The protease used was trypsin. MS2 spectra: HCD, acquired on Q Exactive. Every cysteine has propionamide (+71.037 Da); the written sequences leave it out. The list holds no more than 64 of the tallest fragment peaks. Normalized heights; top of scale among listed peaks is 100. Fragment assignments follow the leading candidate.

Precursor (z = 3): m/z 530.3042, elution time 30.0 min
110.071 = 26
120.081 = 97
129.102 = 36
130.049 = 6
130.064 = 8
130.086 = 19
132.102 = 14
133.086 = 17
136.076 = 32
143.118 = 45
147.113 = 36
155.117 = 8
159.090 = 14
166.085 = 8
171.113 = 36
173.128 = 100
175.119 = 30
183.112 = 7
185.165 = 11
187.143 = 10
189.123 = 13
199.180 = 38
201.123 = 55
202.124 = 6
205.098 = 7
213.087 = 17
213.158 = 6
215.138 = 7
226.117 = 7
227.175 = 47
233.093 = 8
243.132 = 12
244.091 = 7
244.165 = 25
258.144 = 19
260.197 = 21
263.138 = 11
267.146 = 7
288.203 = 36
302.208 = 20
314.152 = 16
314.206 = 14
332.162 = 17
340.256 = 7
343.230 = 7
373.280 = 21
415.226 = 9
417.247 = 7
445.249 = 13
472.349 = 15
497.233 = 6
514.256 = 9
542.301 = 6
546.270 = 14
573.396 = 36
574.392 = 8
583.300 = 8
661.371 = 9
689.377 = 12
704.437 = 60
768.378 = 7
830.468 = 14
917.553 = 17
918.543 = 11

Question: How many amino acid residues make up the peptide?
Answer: It contains 16 residues.

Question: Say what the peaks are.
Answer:
m/z 147.113: y1 +K
m/z 260.197: y2 +I
m/z 373.280: y3 +L
m/z 187.143: y3++
m/z 472.349: y4 +V
m/z 573.396: y5 +T
m/z 704.437: y6 +M
m/z 917.553: y9 +GGV
m/z 201.123: b2 +SL
m/z 258.144: b3 +G
m/z 129.102: y1-H2O
m/z 130.086: y1-NH3
m/z 183.112: b2-H2O
m/z 173.128: a2
m/z 314.152: int VMT-H2O
m/z 314.206: int TVL
m/z 332.162: int VMT
m/z 445.249: int MTVL
m/z 202.124: b2 13C

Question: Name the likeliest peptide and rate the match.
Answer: SLGIETAGGVMTVLIK, probability 99%

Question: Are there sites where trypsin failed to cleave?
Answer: Missed sites: 0.